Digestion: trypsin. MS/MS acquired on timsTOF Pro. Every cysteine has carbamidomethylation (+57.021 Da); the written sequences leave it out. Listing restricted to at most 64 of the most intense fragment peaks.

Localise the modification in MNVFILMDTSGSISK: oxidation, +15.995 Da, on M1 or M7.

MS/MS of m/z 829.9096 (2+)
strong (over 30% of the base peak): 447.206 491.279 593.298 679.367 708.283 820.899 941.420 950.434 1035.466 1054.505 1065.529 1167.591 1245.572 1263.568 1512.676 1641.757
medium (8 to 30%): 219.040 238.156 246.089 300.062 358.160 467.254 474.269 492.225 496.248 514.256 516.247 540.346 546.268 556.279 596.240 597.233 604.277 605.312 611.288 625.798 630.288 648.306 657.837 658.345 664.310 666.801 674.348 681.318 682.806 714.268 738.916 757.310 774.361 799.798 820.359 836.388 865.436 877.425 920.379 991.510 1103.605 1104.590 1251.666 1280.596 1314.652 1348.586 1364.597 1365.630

The modification is placed on M7, which gives MNVFILM[Oxidation]DTSGSISK. With the modification on M7 there is a fit to y9 at 941.420, y10 at 1054.505 and y11 at 1167.591; with it on M1 there is not.

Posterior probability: 0.99
Ions assigned: 246.089 b2, 474.269 internal-NVFI, 491.279 y5, 492.225 b4, 605.312 b5, 657.837 y12(2+), 658.345 y12(2+) M+1, 679.367 y7, 820.899 prec-H2O(2+), 865.436 b7, 877.425 y9-CH4SO, 941.420 y9, 1054.505 y10, 1167.591 y11, 1314.652 y12